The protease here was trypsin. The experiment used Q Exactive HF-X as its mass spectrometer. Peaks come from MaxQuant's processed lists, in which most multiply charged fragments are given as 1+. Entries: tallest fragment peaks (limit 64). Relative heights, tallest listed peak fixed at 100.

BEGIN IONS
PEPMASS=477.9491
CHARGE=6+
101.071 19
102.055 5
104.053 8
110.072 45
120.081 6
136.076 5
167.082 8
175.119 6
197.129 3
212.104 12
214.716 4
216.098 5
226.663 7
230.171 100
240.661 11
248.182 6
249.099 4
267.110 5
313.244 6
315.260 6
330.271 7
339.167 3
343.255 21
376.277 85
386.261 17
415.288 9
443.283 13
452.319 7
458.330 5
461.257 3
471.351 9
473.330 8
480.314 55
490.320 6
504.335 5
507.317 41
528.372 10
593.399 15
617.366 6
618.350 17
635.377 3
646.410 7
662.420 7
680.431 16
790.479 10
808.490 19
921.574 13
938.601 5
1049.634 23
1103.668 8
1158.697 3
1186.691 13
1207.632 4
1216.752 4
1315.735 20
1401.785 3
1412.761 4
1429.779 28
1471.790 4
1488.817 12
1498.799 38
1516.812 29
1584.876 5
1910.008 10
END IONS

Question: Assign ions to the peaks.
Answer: 376.28 -> y1, 507.32 -> y2, 635.38 -> y3, 343.26 -> b1, 480.31 -> b2, 240.66 -> b2++, 593.40 -> b3, 680.43 -> b4, 808.49 -> b5, 921.57 -> b6, 1049.63 -> b7, 1186.69 -> b8, 1315.74 -> b9, 1429.78 -> b10, 1516.81 -> b11, 617.37 -> y3-H2O, 618.35 -> y3-NH3, 1103.67 -> y6-NH3, 1216.75 -> y7-NH3, 662.42 -> b4-H2O, 790.48 -> b5-H2O, 1412.76 -> b10-NH3, 1498.80 -> b11-H2O, 315.26 -> a1, 452.32 -> a2, 1158.70 -> a8, 1401.79 -> a10, 1488.82 -> a11, 216.10 -> int SQ, 249.10 -> int HE-H2O, 267.11 -> int HE, 415.29 -> int K[TMT6plex]G, 471.35 -> int LK[TMT6plex], 528.37 -> int LK[TMT6plex]G, 101.07 -> imm(Q), 102.06 -> imm(E), 104.05 -> imm(M), 110.07 -> imm(H), 230.17 -> tag ion

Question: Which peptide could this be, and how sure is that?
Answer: [TMT6plex]-LHISQLQHENSILK[TMT6plex]GAQMK[TMT6plex]
Estimated confidence: secure, 99%